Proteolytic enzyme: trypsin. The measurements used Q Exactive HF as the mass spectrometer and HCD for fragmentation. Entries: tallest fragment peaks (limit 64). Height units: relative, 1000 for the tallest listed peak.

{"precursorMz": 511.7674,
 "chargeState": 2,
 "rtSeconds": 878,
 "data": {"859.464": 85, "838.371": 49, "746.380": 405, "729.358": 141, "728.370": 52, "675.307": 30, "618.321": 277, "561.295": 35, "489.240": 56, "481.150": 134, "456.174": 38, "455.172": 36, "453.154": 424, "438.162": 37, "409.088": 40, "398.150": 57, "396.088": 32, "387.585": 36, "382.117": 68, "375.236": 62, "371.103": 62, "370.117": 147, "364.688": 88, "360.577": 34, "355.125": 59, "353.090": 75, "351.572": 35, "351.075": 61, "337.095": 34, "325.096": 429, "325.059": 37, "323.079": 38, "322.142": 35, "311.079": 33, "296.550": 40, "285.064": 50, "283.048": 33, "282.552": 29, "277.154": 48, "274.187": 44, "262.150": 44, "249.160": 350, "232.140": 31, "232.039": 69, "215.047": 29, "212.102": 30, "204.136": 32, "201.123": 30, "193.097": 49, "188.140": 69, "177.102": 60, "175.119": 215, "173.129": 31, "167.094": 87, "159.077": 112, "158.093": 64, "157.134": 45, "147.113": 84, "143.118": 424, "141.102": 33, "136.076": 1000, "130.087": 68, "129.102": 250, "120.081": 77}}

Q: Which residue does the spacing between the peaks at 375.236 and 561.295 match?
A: It works out to 186.059, which fits glutamate (E) with carbamidomethylation (residue mass 186.064).

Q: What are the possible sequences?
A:
1) YLQGE(cam)TVR: 0.90

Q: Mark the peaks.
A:
| m/z | ion |
|---|---|
| 175.119 | y1 |
| 274.187 | y2 |
| 375.236 | y3 |
| 561.295 | y4 |
| 618.321 | y5 |
| 746.380 | y6 |
| 859.464 | y7 |
| 277.154 | b2 |
| 158.093 | y1-NH3 |
| 728.370 | y6-H2O |
| 729.358 | y6-NH3 |
| 364.688 | y6-H2O^2 |
| 249.160 | a2 |
| 173.129 | int TV-CO |
| 201.123 | int TV |
| 136.076 | immonium Y |

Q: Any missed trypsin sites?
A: It has none.

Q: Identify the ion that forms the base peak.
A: The peak at m/z 136.076 is assigned to immonium Y, which represents the immonium ion of tyrosine.

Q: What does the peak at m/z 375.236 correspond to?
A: m/z 375.236 is labelled y3, which refers to the last 3 residues (TVR), charge 1+.